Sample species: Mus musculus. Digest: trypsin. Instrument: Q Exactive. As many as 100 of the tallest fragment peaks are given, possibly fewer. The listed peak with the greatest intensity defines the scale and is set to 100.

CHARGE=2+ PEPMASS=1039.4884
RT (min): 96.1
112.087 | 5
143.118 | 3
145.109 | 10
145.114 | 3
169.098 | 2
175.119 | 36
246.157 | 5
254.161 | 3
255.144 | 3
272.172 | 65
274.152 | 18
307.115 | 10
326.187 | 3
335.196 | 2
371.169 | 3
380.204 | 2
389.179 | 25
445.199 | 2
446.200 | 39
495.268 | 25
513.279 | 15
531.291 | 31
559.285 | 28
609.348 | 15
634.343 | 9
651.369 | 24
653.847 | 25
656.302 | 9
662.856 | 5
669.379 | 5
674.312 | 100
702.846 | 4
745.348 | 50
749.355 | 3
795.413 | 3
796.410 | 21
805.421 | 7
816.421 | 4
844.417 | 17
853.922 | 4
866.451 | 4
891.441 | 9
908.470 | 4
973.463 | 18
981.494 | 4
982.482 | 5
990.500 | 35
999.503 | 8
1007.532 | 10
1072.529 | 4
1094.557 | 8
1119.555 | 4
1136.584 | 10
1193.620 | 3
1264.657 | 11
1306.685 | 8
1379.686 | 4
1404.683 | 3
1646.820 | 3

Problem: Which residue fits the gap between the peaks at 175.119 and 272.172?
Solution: The residue mass of proline (P) is 97.053, which matches the gap of 97.053.

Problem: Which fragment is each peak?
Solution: y1 at 175.119 | y2 at 272.172 | b1 at 274.152 | b2 at 389.179 | b3 at 446.200 | b4 at 559.285 | b5 at 674.312 | b6 at 745.348 | b7 at 844.417 | b8 at 973.463 | b9 at 1072.529 | y2-H2O at 254.161 | y2-NH3 at 255.144 | y5-H3PO4 at 495.268 | y6-H3PO4 at 651.369 | y9-H3PO4 at 908.470 | y10-H3PO4 at 1007.532 | y11-H3PO4 at 1136.584 | y13-H3PO4 at 1306.685 | y13-H3PO4(2+) at 653.847 | y16-H3PO4(2+) at 796.410 | y17-H3PO4(2+) at 853.922 | b2-H2O at 371.169 | b5-H2O at 656.302 | a1 at 246.157 | a4 at 531.291 | a7 at 816.421 | parent-H3PO4(2+) at 990.500 | imm R-NH3 at 112.087 | whole tag at 145.109

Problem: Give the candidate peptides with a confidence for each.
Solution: (+144.10)-EDGIDAVEVAADRPGS(+79.97)PR
ID confidence: 99%

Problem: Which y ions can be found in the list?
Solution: y1 and y2.